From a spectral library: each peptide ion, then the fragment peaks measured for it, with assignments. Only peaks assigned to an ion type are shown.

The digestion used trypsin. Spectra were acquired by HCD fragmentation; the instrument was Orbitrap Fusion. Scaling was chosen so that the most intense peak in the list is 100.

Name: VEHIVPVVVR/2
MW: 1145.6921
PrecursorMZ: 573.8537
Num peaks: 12
110.072 37 H immonium
175.119 37 y1
201.124 44 a2
229.119 15 b2
366.178 81 b3
459.799 85 y8^2
479.262 34 b4
569.378 92 y5
578.331 18 b5
668.447 100 y6
781.531 75 y7
918.589 17 y8
How sure: firm

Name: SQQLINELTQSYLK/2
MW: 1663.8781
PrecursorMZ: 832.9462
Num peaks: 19
147.113 56 y1
199.071 28 b2-17
216.098 85 b2
260.197 18 y2
327.131 30 b3-17
344.157 100 b3
357.177 16 int(INE)
423.261 18 y3
440.216 22 b4-17
457.241 61 b4
510.292 27 y4
638.350 18 y5
739.399 43 y6
852.481 33 y7
981.522 24 y8
1095.568 96 y9
1208.652 72 y10
1321.734 45 y11
1449.794 19 y12
How sure: firm

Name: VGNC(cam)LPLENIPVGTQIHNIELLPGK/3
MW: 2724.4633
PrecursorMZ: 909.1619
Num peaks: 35
183.149 5 int(LP-28)
204.134 7 y2
211.144 5 int(LP)
246.127 5 int(C(cam)L-28)
271.140 12 b3
274.122 6 int(C(cam)L)
275.081 9 int(NC(cam))
283.177 4 y3-18
301.187 100 y3
332.102 13 int(GNC(cam))
340.187 10 int(PLE)
357.177 6 int(LEN)
403.176 4 a4
414.271 14 y4
431.171 21 b4
445.186 12 int(GNC(cam)L)
454.230 23 int(PLEN)
516.260 23 a5
527.229 15 b5-17
544.255 22 b5
567.314 37 int(PLENI)
808.462 27 y15^2
865.001 5 y16^2
922.024 5 y17^2
922.526 8 y17^2 isotope
986.546 7 y18^2
1020.583 7 y9
1082.604 5 y20-18^2
1083.107 8 y20-17^2
1091.614 91 y20^2
1110.556 5 b10
1148.154 6 y21^2
1148.656 10 y21^2 isotope
1419.794 8 y13
1615.915 55 y15
How sure: firm